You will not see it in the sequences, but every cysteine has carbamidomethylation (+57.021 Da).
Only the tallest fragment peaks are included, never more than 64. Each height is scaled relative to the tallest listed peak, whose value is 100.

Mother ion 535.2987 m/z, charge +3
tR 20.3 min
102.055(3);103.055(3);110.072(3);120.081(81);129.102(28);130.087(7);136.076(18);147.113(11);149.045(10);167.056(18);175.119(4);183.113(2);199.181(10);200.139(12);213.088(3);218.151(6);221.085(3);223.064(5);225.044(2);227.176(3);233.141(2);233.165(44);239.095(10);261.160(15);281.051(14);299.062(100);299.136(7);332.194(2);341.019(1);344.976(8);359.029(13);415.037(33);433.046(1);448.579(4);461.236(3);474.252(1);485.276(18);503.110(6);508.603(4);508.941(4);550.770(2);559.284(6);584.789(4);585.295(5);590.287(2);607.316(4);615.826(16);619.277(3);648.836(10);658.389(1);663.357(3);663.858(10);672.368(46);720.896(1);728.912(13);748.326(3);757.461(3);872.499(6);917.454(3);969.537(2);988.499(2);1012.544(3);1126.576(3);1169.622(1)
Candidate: FLLINRKEEENAK, high
Elemental formula: C71H118N20O22
Monoisotopic mass: 1602.8730 Da
Matched intensity: 49%
Bond coverage: 8 of 12
Species: Homo sapiens
Order not shown by the fragments: N5-E9
Peaks accounted for: y1 147.11; y2 218.15; y3 332.19; y4 461.24; y9 2+ 559.28; y10 2+ 615.83; y11 2+ 672.37; y11 3+ 448.58; y12 2+ 728.91; b2 261.16; y1-H2O 129.10; y1-NH3 130.09; y2-H2O 200.14; y9-NH3 2+ 550.77; y10-NH3 2+ 607.32; y11-H2O 2+ 663.36; y11-NH3 2+ 663.86; a2 233.17; int. LL-CO 199.18; int. LL 227.18; imm. E 102.06; imm. F 120.08

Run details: Organism of origin: Homo sapiens. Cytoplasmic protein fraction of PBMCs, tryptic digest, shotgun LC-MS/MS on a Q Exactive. Conditions of this sample: material: peripheral blood mononuclear cells; treatment: inflammatory stimulation plus dexamethasone; extract: cytoplasmic proteins. Digested with trypsin. The experiment used HCD for fragmentation.